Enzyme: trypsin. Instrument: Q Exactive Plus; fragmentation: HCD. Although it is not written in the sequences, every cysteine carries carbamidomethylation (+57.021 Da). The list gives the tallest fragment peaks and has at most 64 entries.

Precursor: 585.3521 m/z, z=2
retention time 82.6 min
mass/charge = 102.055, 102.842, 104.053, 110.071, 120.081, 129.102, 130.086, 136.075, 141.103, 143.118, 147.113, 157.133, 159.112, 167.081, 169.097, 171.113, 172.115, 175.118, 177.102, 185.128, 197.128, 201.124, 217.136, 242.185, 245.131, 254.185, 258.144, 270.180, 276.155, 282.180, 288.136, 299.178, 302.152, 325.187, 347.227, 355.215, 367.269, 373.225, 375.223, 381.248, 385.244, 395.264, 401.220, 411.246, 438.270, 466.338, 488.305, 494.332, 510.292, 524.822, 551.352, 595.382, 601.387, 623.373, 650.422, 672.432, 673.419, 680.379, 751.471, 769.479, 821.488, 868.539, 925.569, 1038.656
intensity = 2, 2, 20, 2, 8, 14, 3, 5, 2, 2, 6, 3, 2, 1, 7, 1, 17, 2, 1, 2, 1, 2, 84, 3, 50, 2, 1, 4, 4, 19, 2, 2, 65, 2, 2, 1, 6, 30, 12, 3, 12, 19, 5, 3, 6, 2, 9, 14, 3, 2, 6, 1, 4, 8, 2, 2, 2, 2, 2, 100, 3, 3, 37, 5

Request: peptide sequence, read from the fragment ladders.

Precursor m/z 585.3521 at 2+ works out to 1168.690 Da neutral mass.

y series, C-terminal end first, starting from the mass of water plus a proton (19.018):
y1 147.113: +128.095 = K
y2 276.155: +129.042 = E
y3 375.223: +99.068 = V
y4 488.305: +113.082 = L/I
y5 601.387: +113.082 = L/I
y6 672.432: +71.045 = A
y7 769.479: +97.047 = P
y? 925.569: +156.090 = a mass that would fit R, or G + V
y? 1038.656: +113.087 = L/I
MH+ minus the last y ion: 131.04 = M

Series: b; read from: N-terminus; start: a proton (1.007):
b2 245.131: +244.124 = a mass that would fit F + P, or L/I + M
b3 302.152: +57.021 = G
b4 401.220: +99.068 = V

Record: peptide MLGVPAIIVEK, matched; mass 1168.689 Da, calculated. The steps do not tell L from I, so the letters chosen there are not shown by the ladders.

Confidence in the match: almost certain
Ion assignments:
102.055 immonium E
104.053 immonium M
129.102 y1-H2O
130.086 y1-NH3
141.103 internal PA-CO
143.118 internal LG-CO
147.113 y1
157.133 internal AI-CO
169.097 internal PA
171.113 internal LG
185.128 internal AI
197.128 internal VP
217.136 a2
245.131 b2
258.144 y2-H2O
270.180 internal LGV
276.155 y2
282.180 internal PAI
302.152 b3
325.187 internal GVPA
373.225 a4
375.223 y3
381.248 internal VPAI
385.244 y7^2+
395.264 internal PAII
401.220 b4
488.305 y4
494.332 internal PAIIV
601.387 y5
623.373 internal PAIIVE
672.432 y6
751.471 y7-H2O
769.479 y7
925.569 y9
1038.656 y10